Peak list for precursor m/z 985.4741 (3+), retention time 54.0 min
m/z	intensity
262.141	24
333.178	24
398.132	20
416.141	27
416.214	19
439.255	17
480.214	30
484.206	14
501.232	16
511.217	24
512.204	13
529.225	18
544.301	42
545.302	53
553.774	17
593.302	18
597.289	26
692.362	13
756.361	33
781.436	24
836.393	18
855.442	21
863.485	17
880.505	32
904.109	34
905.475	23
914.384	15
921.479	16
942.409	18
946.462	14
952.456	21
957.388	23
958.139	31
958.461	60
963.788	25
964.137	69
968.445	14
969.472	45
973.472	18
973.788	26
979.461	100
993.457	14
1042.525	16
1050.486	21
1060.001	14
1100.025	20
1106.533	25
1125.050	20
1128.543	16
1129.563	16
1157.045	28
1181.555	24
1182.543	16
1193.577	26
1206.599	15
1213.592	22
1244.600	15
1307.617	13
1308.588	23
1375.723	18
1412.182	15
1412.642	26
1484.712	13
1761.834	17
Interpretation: EDGNILGHKLEYN[Deamidated]YNSHNVYIM[Oxidation]ADK
ID confidence: favoured
Also possible: EDGNILGHKLEYNYN[Deamidated]SHNVYIM[Oxidation]ADK (outside chance)
The doubt is over which residue is modified.
Neutral mass: 2953.400 Da
Ion assignments under the best match:
262.141	24	y2
333.178	24	y3
398.132	20	b4-H2O
416.141	27	b4
416.214	19	y4-CH4SO
439.255	17	?
480.214	30	y4
484.206	14	?
501.232	16	a5
511.217	24	b5-H2O
512.204	13	b5-NH3
529.225	18	b5
544.301	42	?
545.302	53	?
553.774	17	y9 2+
593.302	18	y5
597.289	26	y10 2+
692.362	13	y6-CH4SO
756.361	33	y6
781.436	24	?
836.393	18	b8
855.442	21	y7
863.485	17	?
880.505	32	?
904.109	34	y23 3+
905.475	23	y8-CH4SO
914.384	15	?
921.479	16	?
942.409	18	?
946.462	14	b9-H2O
952.456	21	y8-NH3
957.388	23	?
958.139	31	?
958.461	60	?
963.788	25	?
964.137	69	parent-CH4SO 3+
968.445	14	?
969.472	45	y8
973.472	18	?
973.788	26	?
979.461	100	parent-H2O 3+
993.457	14	b17 2+
1042.525	16	?
1050.486	21	b18 2+
1060.001	14	y17 2+
1100.025	20	b19 2+
1106.533	25	y9
1125.050	20	y19-CH4SO 2+
1128.543	16	y18 2+
1129.563	16	?
1157.045	28	y19 2+
1181.555	24	b20 2+
1182.543	16	?
1193.577	26	y10
1206.599	15	b11
1213.592	22	y20 2+
1244.600	15	?
1307.617	13	y11
1308.588	23	?
1375.723	18	?
1412.182	15	?
1412.642	26	?
1484.712	13	b13
1761.834	17	b15

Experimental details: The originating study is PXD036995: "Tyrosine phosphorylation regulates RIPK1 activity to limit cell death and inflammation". Sample: Homo sapiens. Conditions of this sample: strain: HEK293T; material: cells; genotype: overexpression of Flag-tagged human RIPK1; treatment: anti-Flag pull-down of Flag-RIPK1; extract: anti-Flag immunoprecipitate, in-gel tryptic digest. The digestion used trypsin. The instrument was Orbitrap Fusion, and the fragmentation method was HCD.